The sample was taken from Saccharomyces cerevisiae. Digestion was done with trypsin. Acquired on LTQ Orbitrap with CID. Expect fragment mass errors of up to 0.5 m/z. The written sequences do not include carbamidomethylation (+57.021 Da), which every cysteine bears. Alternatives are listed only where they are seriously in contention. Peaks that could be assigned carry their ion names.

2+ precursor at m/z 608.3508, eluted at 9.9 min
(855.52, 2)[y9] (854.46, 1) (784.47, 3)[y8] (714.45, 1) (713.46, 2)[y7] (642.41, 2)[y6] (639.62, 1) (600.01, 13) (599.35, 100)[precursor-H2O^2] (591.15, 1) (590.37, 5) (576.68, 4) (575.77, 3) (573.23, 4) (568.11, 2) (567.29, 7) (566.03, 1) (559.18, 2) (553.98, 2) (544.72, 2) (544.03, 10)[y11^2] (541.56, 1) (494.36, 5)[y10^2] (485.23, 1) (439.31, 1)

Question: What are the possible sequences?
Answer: EVK[Label:2H(4)]AAATAAM[Oxidation]TK[Label:2H(4)] (confidence 99%)